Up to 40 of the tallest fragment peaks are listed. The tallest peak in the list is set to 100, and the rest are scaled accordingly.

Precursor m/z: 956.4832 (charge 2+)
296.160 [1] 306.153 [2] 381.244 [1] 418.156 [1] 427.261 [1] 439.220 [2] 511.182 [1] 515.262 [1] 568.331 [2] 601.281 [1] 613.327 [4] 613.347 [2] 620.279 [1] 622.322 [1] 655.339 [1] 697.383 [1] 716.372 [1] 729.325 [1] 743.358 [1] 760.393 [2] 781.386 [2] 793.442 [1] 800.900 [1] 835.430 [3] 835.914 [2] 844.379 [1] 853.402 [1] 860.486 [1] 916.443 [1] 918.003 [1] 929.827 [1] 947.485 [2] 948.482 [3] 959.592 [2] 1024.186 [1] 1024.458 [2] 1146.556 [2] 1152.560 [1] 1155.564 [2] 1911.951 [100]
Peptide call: EIALWFKPEEMVEYK
Confidence: 90%
Modified residues: none | Bonds covered: 7 of 14 | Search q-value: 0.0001 | Precursor neutral mass: 1910.952 Da
Fragment assignments:
296.160 → b3-H2O
427.261 → b4
439.220 → y3
613.327 → b5
622.322 → b10^2
743.358 → y11^2
760.393 → b6
835.430 → y13^2
947.485 → parent-H2O^2
1024.458 → y8
1152.560 → y9
1911.951 → parent

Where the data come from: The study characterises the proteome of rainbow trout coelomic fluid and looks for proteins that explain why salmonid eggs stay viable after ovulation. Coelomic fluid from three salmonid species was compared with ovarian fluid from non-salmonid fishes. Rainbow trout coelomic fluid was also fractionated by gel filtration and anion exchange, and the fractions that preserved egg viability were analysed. Digestion enzyme: trypsin. The instrument in this experiment was timsTOF Pro.